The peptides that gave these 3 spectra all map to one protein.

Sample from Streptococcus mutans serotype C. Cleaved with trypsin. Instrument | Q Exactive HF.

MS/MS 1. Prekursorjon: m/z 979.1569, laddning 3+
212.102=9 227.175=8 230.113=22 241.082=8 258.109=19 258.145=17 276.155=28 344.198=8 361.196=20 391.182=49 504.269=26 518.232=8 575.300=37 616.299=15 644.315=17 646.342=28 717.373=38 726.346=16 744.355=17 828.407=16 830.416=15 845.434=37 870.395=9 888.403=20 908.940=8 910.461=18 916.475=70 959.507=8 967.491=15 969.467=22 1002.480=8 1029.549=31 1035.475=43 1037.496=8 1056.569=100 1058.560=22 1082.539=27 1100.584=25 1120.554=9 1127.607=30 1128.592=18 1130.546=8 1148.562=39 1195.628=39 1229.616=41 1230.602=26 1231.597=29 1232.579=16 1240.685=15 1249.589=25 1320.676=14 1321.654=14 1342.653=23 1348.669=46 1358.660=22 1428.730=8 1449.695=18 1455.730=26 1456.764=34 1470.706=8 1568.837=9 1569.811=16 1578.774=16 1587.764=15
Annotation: 212.102 int. TQ-H2O | 230.113 int. TQ | 258.109 int. QE | 258.145 y2-H2O+ | 276.155 y2+ | 391.182 y3+ | 504.269 y4+ | 518.232 b9++ | 575.300 y5+ | 616.299 b11-H2O++ | 646.342 y6+ | 717.373 y7+ | 726.346 b6-H2O+ | 744.355 b6+ | 828.407 y8-NH3+ | 845.434 y8+ | 870.395 b8-H2O+ | 888.403 b8+ | 916.475 y9+ | 1029.549 y10+ | 1035.475 b9+ | 1037.496 b19-NH3++ | 1100.584 y11+ | 1120.554 a10+ | 1130.546 b10-H2O+ | 1148.562 b10+ | 1229.616 y12+ | 1231.597 b11-H2O+ | 1232.579 b11-NH3+ | 1249.589 b11+ | 1320.676 a12+ | 1321.654 b25-H2O++ | 1348.669 b12+ | 1358.660 y13+ | 1449.695 b13+ | 1587.764 y15+
Rank 1: EREETVGSFITVTQEEALAQAAAIDEK (prob. 0.99)

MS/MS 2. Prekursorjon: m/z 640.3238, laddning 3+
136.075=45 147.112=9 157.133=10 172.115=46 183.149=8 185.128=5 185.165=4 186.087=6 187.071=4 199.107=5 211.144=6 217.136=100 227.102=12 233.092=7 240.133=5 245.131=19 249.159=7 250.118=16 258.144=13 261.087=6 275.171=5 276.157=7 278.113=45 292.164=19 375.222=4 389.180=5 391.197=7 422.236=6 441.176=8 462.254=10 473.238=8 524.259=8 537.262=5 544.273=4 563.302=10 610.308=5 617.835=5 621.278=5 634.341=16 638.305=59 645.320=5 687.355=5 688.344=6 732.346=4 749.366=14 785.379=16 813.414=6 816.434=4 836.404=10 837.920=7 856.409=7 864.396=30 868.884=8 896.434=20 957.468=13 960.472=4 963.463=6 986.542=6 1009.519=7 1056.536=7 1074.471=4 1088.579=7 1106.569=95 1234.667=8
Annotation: 136.075 immonium Y | 147.112 y1+ | 183.149 int. PI-CO | 187.071 int. DA | 211.144 int. PI | 217.136 a2+ | 245.131 b2+ | 250.118 int. YN-CO | 258.144 y2-H2O+ | 276.157 y2+ | 278.113 int. YN | 292.164 int. YK | 375.222 y3+ | 391.197 int. LYN | 441.176 int. YNY | 462.254 y4+ | 473.238 int. PIFD | 544.273 int. PIFDA | 563.302 y5+ | 617.835 y11++ | 634.341 y6+ | 645.320 int. PIFDAT | 732.346 y7-NH3+ | 749.366 y7+ | 837.920 y14++ | 896.434 y8+ | 1009.519 y9+ | 1106.569 y10+ | 1234.667 y11+
Rank 1: MLYNYKPIFDATSVEK (prob. 0.99)

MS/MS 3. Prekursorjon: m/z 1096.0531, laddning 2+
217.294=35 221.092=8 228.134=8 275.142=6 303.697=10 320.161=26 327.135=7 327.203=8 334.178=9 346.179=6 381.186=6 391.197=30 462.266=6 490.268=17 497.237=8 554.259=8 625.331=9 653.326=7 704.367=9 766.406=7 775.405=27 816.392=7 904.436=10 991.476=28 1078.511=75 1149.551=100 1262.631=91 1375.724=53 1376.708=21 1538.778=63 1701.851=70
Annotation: 221.092 b2+ | 228.134 int. NL | 320.161 b3+ | 327.135 int. YY | 327.203 int. GVAV | 334.178 int. AVY | 391.197 b4+ | 490.268 b5+ | 497.237 int. AVYY | 625.331 a6+ | 653.326 b6+ | 704.367 y6+ | 775.405 y7+ | 816.392 b7+ | 991.476 y9+ | 1078.511 y10+ | 1149.551 y11+ | 1262.631 y12+ | 1375.724 y13+ | 1538.778 y14+ | 1701.851 y15+
Rank 1: YGVAVYYIIASSEASSNLQR (prob. 0.99)

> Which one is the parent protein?
Glutamyl-tRNA(Gln) amidotransferase subunit A (gatA, Q8DSG5).

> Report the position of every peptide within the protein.
EREETVGSFITVTQEEALAQAAAIDEK (35-61), MLYNYKPIFDATSVEK (93-108), YGVAVYYIIASSEASSNLQR (302-321).

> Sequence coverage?
Sequence coverage: 63/488 residues, 13%.